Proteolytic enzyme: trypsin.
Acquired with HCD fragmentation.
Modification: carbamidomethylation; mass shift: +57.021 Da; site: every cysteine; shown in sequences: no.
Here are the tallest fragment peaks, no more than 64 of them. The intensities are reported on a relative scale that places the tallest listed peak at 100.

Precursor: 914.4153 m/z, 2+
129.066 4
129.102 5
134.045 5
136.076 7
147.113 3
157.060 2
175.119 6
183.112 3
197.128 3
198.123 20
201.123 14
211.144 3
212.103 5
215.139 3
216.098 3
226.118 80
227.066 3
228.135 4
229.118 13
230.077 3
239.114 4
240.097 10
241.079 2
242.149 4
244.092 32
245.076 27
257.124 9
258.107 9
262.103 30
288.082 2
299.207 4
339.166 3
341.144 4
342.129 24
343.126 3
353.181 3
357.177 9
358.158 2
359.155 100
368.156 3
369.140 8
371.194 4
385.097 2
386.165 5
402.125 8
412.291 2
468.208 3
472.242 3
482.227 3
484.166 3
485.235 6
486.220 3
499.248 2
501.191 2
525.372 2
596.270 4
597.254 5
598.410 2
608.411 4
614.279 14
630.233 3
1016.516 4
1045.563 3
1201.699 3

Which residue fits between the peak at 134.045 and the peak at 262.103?
The gap is 128.058, which matches glutamine (Q), residue mass 128.059.

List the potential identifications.
DLQQEINDGDVEIPQD (very high)

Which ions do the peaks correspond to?
y1: 134.045
internal-PQ-CO: 198.123
a2: 201.123
internal-IP: 211.144
internal-PQ: 226.118
internal-IN: 228.135
b2: 229.118
internal-ND: 230.077
internal-QE-H2O: 240.097
internal-LQ: 242.149
y2-H2O: 244.092
y2-NH3: 245.076
internal-QQ: 257.124
internal-QE: 258.107
y2: 262.103
internal-DGD: 288.082
b3-H2O: 339.166
y3-H2O: 341.144
y3-NH3: 342.129
internal-QEI-H2O: 353.181
b3: 357.177
y3: 359.155
internal-QQE-H2O: 368.156
internal-QEI: 371.194
internal-QQE: 386.165
internal-NDGD: 402.125
b4-NH3: 468.208
y4: 472.242
b4: 485.235
internal-LQQE: 499.248
b5-H2O: 596.270
b5-NH3: 597.254
b5: 614.279

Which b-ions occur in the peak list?
b2, b3, b4 and b5.

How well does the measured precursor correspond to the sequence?
Theoretical m/z 914.4158; mass error -0.5 ppm.

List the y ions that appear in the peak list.
y1, y2, y3 and y4.